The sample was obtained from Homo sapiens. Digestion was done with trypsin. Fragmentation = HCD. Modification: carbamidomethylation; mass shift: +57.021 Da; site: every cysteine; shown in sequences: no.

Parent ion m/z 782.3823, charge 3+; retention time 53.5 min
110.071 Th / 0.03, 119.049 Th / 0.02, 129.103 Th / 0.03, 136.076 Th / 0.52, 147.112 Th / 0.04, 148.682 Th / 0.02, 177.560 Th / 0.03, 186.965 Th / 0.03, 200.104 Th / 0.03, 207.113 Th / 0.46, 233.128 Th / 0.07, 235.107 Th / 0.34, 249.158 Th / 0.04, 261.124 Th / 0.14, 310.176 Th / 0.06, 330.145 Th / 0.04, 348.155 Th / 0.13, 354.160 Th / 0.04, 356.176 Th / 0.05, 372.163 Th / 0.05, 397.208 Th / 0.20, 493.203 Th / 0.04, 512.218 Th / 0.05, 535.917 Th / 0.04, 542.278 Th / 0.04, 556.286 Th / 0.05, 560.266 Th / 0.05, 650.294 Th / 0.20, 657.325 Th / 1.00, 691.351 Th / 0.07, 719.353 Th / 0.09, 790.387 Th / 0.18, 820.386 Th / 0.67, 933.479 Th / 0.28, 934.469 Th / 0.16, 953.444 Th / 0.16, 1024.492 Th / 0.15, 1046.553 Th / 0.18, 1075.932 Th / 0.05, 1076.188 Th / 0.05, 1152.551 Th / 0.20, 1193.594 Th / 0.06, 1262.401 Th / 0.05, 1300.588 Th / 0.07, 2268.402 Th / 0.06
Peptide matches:
1. AYLSFHAYAQM[Oxidation]LLYPYSYK | 0.99
PTMs: oxidation on M11
Theoretical neutral mass: 2344.1238 Da
Precursor error: +0.5 ppm
Protein match: Carboxypeptidase A6 (CPA6, Q8N4T0)
Species: Homo sapiens
Neutral mass: 2344.125 Da
Order taken from the database: A1-Y2, L3-H6
Marked peaks: 110.071: imm(H), 129.103: y1-H2O, 136.076: imm(Y), 147.112: y1, 200.104: internal-AQ, 207.113: a2, 235.107: b2, 261.124: internal-M[Oxidation]L, 310.176: y2, 330.145: internal-PYS-H2O, 348.155: internal-PYS, 397.208: y3, 560.266: y4, 650.294: b11++, 657.325: y5, 691.351: a6, 719.353: b6, 790.387: b7, 820.386: y6, 933.479: y7, 953.444: b8, 1024.492: b9, 1046.553: y8, 1152.551: b10, 1193.594: y9